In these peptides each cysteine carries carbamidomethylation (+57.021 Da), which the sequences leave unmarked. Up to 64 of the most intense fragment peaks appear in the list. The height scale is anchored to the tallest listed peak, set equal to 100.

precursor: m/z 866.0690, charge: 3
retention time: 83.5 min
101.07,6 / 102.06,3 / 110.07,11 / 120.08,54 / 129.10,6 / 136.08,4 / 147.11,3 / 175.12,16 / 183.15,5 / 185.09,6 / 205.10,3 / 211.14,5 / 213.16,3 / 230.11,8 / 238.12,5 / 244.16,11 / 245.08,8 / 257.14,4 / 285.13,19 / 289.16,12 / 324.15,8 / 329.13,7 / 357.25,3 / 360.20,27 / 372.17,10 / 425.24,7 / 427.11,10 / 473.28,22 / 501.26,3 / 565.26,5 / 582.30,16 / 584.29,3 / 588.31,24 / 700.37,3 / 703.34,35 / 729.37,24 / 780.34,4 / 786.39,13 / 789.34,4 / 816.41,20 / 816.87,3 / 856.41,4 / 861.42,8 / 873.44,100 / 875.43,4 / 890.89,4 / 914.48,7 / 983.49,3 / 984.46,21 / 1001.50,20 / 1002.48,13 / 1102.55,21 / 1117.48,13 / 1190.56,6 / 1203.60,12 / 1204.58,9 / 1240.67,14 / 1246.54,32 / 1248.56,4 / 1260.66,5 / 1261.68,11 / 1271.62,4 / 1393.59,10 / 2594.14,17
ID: HFSPLFGSEDEFTTQGLDDLANR (secure)
PTMs: none; Formula: C114H166N30O40; Theoretical neutral mass: 2595.1878 Da; Error: -1.0 ppm; Intensity explained: 77%; Neutral mass: 2595.185 Da; Order not fixed by the main ion series: H1-F2, P4-L5, Q15-G16
Marked peaks:
immonium Q: 101.07
immonium E: 102.06
immonium H: 110.07
immonium F: 120.08
y1: 175.12
int(PL-28): 183.15
int(SP): 185.09
int(PL): 211.14
int(TQ): 230.11
int(ED): 245.08
a2: 257.14
b2: 285.13
y2: 289.16
y3: 360.20
b3: 372.17
y4: 473.28
y9^2+: 501.26
b5: 582.30
y5: 588.31
y6: 703.34
b6: 729.37
b7: 786.39
b14-18^2+: 789.34
y7: 816.41
y8-17: 856.41
b8: 873.44
b16^2+: 890.89
y9-18: 983.49
b9-18: 984.46
y9: 1001.50
b9: 1002.48
y10: 1102.55
b10: 1117.48
y11: 1203.60
b11: 1246.54
b12: 1393.59

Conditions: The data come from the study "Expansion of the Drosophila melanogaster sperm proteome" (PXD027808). Biological source: Drosophila melanogaster. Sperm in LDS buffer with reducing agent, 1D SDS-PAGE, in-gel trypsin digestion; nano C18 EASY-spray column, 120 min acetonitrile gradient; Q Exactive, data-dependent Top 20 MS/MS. Recorded for this sample: strain: w1118; material: sperm from seminal vesicles; time: 7 days old; medium: cornmeal medium. Digest: trypsin. Instrument used: Q Exactive.